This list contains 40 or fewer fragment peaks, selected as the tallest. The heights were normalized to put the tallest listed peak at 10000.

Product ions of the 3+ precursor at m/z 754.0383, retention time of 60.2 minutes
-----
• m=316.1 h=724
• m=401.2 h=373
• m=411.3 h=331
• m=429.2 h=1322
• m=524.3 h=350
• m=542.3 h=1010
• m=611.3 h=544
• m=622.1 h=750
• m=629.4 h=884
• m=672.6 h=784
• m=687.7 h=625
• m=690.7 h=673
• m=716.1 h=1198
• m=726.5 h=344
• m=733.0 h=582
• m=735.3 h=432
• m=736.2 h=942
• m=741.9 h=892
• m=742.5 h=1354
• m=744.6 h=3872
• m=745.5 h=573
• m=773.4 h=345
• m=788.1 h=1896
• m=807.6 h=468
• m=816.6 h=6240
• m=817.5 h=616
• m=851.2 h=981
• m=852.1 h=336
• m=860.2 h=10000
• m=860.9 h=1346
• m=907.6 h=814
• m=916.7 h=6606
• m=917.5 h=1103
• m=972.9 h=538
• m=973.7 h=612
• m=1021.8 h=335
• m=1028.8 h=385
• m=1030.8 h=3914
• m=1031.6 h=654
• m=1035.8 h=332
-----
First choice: SIDIISGSGSTPNDLLDERDR (99%)
PTMs: none
Molecular formula: C92H154N28O38
Calculated monoisotopic mass: 2259.0979 Da
Bonds covered: 9 of 20
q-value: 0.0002
Protein match: Flagellar hook-associated protein 1 (flgK, Q18CW5)
Residues: 193-213
Residues the ladder does not order: S1-I2, S10-T11, P12-R21
Ions assigned:
-----
• m=316.1 h=724 <b(3)>
• m=401.2 h=373 <a(4)>
• m=411.3 h=331 <b(4)-18>
• m=429.2 h=1322 <b(4)>
• m=524.3 h=350 <b(5)-18>
• m=542.3 h=1010 <b(5)>
• m=611.3 h=544 <?>
• m=622.1 h=750 <y(10)^2+>
• m=629.4 h=884 <b(6)>
• m=672.6 h=784 <?>
• m=687.7 h=625 <?>
• m=690.7 h=673 <?>
• m=716.1 h=1198 <y(12)^2+>
• m=726.5 h=344 <?>
• m=733.0 h=582 <?>
• m=735.3 h=432 <?>
• m=736.2 h=942 <?>
• m=741.9 h=892 <?>
• m=742.5 h=1354 <?>
• m=744.6 h=3872 <y(13)^2+>
• m=745.5 h=573 <?>
• m=773.4 h=345 <b(8)>
• m=788.1 h=1896 <y(14)^2+>
• m=807.6 h=468 <?>
• m=816.6 h=6240 <y(15)^2+>
• m=817.5 h=616 <?>
• m=851.2 h=981 <y(16)-18^2+>
• m=852.1 h=336 <?>
• m=860.2 h=10000 <y(16)^2+>
• m=860.9 h=1346 <?>
• m=907.6 h=814 <?>
• m=916.7 h=6606 <y(17)^2+ or y(7)>
• m=917.5 h=1103 <?>
• m=972.9 h=538 <?>
• m=973.7 h=612 <?>
• m=1021.8 h=335 <?>
• m=1028.8 h=385 <?>
• m=1030.8 h=3914 <y(19)^2+>
• m=1031.6 h=654 <?>
• m=1035.8 h=332 <?>
-----

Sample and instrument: This sample is of Clostridioides difficile 630 origin. The peptides come from proteins digested with trypsin. MS/MS on LTQ Orbitrap Velos, fragmentation by CID. Fragment masses are of low resolution, good to about 0.5 m/z.